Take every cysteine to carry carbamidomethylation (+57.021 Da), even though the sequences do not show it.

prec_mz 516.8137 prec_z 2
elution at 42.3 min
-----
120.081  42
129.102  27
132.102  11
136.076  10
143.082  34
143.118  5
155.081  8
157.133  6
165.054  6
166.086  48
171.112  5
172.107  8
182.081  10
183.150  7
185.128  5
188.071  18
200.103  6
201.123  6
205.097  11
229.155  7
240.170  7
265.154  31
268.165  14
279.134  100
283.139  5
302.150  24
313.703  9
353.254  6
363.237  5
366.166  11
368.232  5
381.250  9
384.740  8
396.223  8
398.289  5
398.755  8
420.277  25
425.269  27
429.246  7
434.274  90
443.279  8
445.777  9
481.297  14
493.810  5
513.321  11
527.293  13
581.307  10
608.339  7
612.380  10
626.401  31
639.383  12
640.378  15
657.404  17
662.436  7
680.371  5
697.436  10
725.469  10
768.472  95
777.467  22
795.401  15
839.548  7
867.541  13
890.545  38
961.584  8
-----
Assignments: {"166.086": "y1", "265.154": "y2", "662.436": "y5", "777.467": "y6", "890.545": "y7", "445.777": "y7^2+", "961.584": "y8", "481.297": "y8^2+", "143.082": "b2", "527.293": "b5", "640.378": "b6", "768.472": "b7", "384.740": "b7^2+", "867.541": "b8", "434.274": "b8^2+", "425.269": "b8-H2O^2+", "612.380": "a6", "839.548": "a8", "157.133": "int(AL-CO)", "185.128": "int(AL)", "398.289": "int(RLK)", "120.081": "immonium F"}
Putative peptide: AALDRLKVF, probability 99%
Modifications: none | Formula: C48H81N13O12 | Monoisotopic mass: 1031.6128 Da | Mass error: +0.1 ppm | Organism: Homo sapiens | Measured neutral mass: 1031.613 Da | Order taken from the database: none

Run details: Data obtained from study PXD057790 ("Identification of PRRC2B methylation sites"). Source organism: Homo sapiens. Sample conditions: strain: HEK 293T; extract: chymotrypsin digest. The sample was digested using chymotrypsin. Run on Q Exactive, fragmented with HCD.